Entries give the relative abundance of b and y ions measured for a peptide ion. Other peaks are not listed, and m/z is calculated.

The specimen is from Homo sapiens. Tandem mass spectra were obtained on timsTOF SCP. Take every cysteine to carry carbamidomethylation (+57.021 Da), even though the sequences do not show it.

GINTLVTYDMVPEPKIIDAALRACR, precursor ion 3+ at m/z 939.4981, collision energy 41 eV
285.16(9.9) (b_3)
338.19(40.6) (y_5++)
386.20(53.9) (b_4)
409.23(78.0) (y_7++)
499.29(64.8) (b_5)
598.36(41.7) (b_6)
699.40(52.7) (b_7)
817.45(100.0) (y_7)
862.47(56.1) (b_8)
886.47(58.3) (b_16++)
920.50(70.3) (y_16++)
978.01(52.7) (y_17++)

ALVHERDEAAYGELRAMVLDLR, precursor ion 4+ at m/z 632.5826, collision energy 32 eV
288.20(100.0) (y_2)
475.74(53.3) (b_8++)
511.26(67.6) (b_9++)
516.31(20.9) (y_4)
543.83(43.8) (y_9++)
546.78(67.6) (b_10++)
721.34(47.6) (b_13++)
746.42(46.7) (y_6)
777.88(53.3) (b_14++)
817.46(41.9) (y_7)
853.95(44.8) (y_15++)

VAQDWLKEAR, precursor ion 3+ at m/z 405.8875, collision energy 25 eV
246.16(52.4) (y_2)
375.20(76.7) (y_3)
401.73(66.0) (y_6++)
459.25(53.4) (y_7++)
485.75(54.3) (b_8++)
503.29(67.0) (y_4)
558.79(66.0) (y_9++)
616.38(100.0) (y_5)
713.36(52.4) (b_6)
802.46(29.1) (y_6)
917.48(61.2) (y_7)
1045.54(33.0) (y_8)

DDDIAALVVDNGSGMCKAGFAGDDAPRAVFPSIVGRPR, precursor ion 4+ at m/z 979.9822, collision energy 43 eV
346.09(51.5) (b_3)
441.27(27.2) (y_8++)
459.17(99.0) (b_4)
485.29(74.8) (y_4)
514.80(98.0) (y_9++)
530.21(64.1) (b_5)
584.36(19.4) (y_5)
601.25(78.7) (b_6)
714.33(67.0) (b_7)
726.43(71.8) (y_13++)
761.95(100.0) (y_14++)
813.40(74.8) (b_8)
819.47(59.2) (y_15++)
881.39(28.1) (b_17++)
912.47(39.8) (b_9)

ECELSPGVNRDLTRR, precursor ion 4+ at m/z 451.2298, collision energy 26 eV
273.18(61.3) (y_4++)
290.08(16.6) (b_2)
331.22(22.7) (y_2)
465.77(58.3) (y_7++)
515.30(21.5) (y_8++)
543.81(63.2) (y_9++)
545.35(23.9) (y_4)
592.34(100.0) (y_10++)
635.85(35.0) (y_11++)
660.38(31.3) (y_5)
692.39(5.5) (y_12++)
756.92(29.4) (y_13++)
816.48(12.3) (y_6)

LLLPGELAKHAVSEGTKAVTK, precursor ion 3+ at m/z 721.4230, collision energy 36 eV
227.18(100.0) (b_2)
248.16(86.9) (y_2)
340.26(43.0) (b_3)
347.23(53.3) (y_3)
418.27(61.7) (y_4)
437.31(50.5) (b_4)
510.29(67.3) (y_10++)
545.81(76.6) (y_11++)
546.36(31.8) (y_5)
572.35(58.9) (b_11++)
614.34(57.0) (y_12++)
623.38(49.5) (b_6)
647.41(60.7) (y_6)
678.39(29.9) (y_13++)
704.43(73.8) (y_7)
713.90(57.0) (y_14++)
758.43(52.3) (b_15++)
770.45(40.2) (y_15++)
833.47(43.9) (y_8)
834.97(40.2) (y_16++)
863.48(38.3) (y_17++)
912.00(46.7) (y_18++)
920.50(89.7) (y_9)
968.55(18.7) (y_19++)
1019.57(32.7) (y_10)
1090.61(25.2) (y_11)
1329.79(8.4) (b_13)

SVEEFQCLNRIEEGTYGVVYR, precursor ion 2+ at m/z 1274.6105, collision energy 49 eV
338.18(13.7) (y_2)
437.25(80.8) (y_3)
592.26(76.7) (b_5)
593.34(80.8) (y_5)
720.32(79.4) (b_6)
756.40(65.8) (y_6)
914.47(100.0) (y_8)

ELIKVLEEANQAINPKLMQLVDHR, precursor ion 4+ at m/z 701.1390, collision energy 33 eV
243.13(33.3) (b_2)
312.18(71.5) (y_2)
356.22(41.5) (b_3)
427.20(35.0) (y_3)
449.73(35.0) (y_7++)
477.78(60.2) (b_8++)
484.31(52.8) (b_4)
506.27(43.1) (y_8++)
513.30(22.8) (b_9++)
526.27(48.0) (y_4)
570.32(83.7) (b_10++)
570.32(55.3) (y_9++)
583.38(32.5) (b_5)
618.85(67.5) (y_10++)
634.35(39.8) (b_11++)
639.36(61.8) (y_5)
669.87(55.3) (b_12++)
675.87(76.4) (y_11++)
696.47(43.1) (b_6)
732.41(100.0) (y_12++)
767.42(56.1) (y_6)
767.93(89.5) (y_13++)
825.51(14.6) (b_7)
831.96(48.8) (b_15++)
831.96(51.2) (y_14++)
888.98(60.2) (y_15++)
898.46(18.7) (y_7)
924.50(43.1) (y_16++)
954.55(17.1) (b_8)
1011.54(20.3) (y_8)
1025.59(33.3) (b_9)
1139.63(42.3) (b_10)
1139.64(18.7) (y_9)
1236.69(28.5) (y_10)

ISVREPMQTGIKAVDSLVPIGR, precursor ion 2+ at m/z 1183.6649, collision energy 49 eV
442.28(59.8) (y_4)
456.29(100.0) (b_4)
541.35(47.6) (y_5)
585.34(37.8) (b_5)
741.46(50.0) (y_7)
1026.59(11.0) (y_10)

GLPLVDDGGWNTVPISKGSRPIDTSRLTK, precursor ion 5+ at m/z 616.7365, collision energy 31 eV
268.17(80.0) (b_3)
353.22(97.9) (y_6++)
381.25(55.8) (b_4)
480.32(76.9) (b_5)
604.38(38.9) (y_5)
665.88(100.0) (y_12++)
705.43(85.3) (y_6)
710.37(92.6) (b_7)
729.92(94.7) (y_13++)
773.44(56.8) (y_14++)
820.45(46.3) (y_7)
824.41(20.0) (b_9)
829.98(72.6) (y_15++)
878.51(63.1) (y_16++)
928.04(61.0) (y_17++)
933.54(60.0) (y_8)
1030.59(88.4) (y_9)

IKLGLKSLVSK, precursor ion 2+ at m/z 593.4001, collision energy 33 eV
234.14(65.0) (y_2)
242.19(78.0) (b_2)
333.21(100.0) (y_3)
355.27(48.0) (b_3)
412.29(51.0) (b_4)
446.30(27.0) (y_4)
525.38(35.0) (b_5)
533.33(97.0) (y_5)
661.42(23.0) (y_6)
740.50(60.0) (b_7)
774.51(26.0) (y_7)
831.53(58.0) (y_8)
853.59(30.0) (b_8)
944.61(42.0) (y_9)